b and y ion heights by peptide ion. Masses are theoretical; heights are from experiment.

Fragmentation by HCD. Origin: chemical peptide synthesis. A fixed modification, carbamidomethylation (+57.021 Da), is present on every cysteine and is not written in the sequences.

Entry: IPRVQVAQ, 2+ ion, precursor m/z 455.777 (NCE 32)
147.076 100 y1+
218.114 44 y2+
297.690 36 b5++
317.182 2 y3+
347.224 6 b6++
367.245 7 b3+
399.235 2 y7++
466.314 7 b4+
594.372 75 b5+
693.441 66 b6+
700.410 11 y6+
764.478 72 b7+
797.463 56 y7+

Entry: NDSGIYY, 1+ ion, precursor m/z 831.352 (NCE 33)
182.081 7 y1+
230.077 92 b2+
317.109 18 b3+
345.145 35 y2+
374.131 100 b4+
487.215 23 b5+
650.278 1 b6+

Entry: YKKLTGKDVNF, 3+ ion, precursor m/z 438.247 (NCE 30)
166.086 100 y1+
267.176 3 b4++
280.129 6 y2+
292.166 28 b2+
317.700 2 b5++
410.258 5 b7++
420.261 7 b3+
467.771 19 b8++
511.287 3 y9++
517.306 43 b9++
533.345 9 b4+
574.327 27 b10++
575.335 54 y10++
634.392 4 b5+
679.341 5 y6+
780.389 3 y7+
819.509 3 b7+
934.536 3 b8+
1033.604 3 b9+

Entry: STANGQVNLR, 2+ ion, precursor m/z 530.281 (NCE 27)
175.119 84 y1+
189.087 50 b2+
288.203 15 y2+
343.701 13 y6++
402.246 39 y3+
436.241 22 y8++
501.314 35 y4+
629.373 24 y5+
686.394 70 y6+
800.437 100 y7+
871.474 97 y8+

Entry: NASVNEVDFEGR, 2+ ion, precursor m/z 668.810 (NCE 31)
175.119 5 y1+
186.087 58 b2+
232.140 23 y2+
273.119 14 b3+
361.183 8 y3+
372.188 2 b4+
483.220 2 y8++
486.231 1 b5+
508.251 42 y4+
615.273 3 b6+
623.278 44 y5+
722.347 45 y6+
851.389 27 y7+
965.432 100 y8+
1064.501 35 y9+
1151.533 49 y10+

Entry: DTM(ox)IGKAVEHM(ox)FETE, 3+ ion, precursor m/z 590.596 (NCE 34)
148.060 100 y1+
217.082 17 b2+
249.108 40 y2+
364.117 24 b3+
477.201 3 b4+
534.223 2 b5+
549.766 16 b10++
623.284 20 b11++
647.293 1 y11++
696.818 7 b12++
703.835 4 y12++
733.355 4 b7+
761.339 9 b13++
777.352 1 y13++
811.863 2 b14++
832.423 3 b8+
961.466 4 b9+
1098.525 2 b10+

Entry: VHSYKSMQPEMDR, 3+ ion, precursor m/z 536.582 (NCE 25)
175.119 10 y1+
237.135 41 b2+
324.145 14 y5++
421.186 4 y3+
481.232 11 b8++
487.230 2 b4+
550.229 4 y4+
561.258 8 y9++
642.789 7 y10++
647.282 54 y5+
686.305 100 y11++
717.313 5 b12++
754.835 5 y12++
775.340 5 y6+
906.381 3 y7+
961.456 4 b8+
993.413 7 y8+

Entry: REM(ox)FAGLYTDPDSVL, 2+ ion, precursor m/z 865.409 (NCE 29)
132.102 1 y1+
231.170 9 y2+
318.202 1 y3+
411.202 3 b7++
433.186 3 b3+
492.734 6 b8++
530.282 27 y5+
543.258 4 b9++
580.255 4 b4+
600.771 3 b10++
645.309 3 y6+
649.298 2 b11++
651.292 13 b5+
708.313 8 b6+
750.327 7 b13++
799.861 2 b14++
821.397 47 b7+
909.420 2 y8+
984.461 29 b8+
1085.508 21 b9+
1200.535 100 b10+
1412.615 6 b12+
1499.647 7 b13+

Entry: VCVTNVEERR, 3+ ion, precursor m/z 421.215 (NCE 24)
175.119 1 y1+
230.635 2 y3++
260.106 12 b2+
331.220 3 y2+
401.712 2 y6++
452.236 22 y7++
501.770 95 y8++
581.785 100 y9++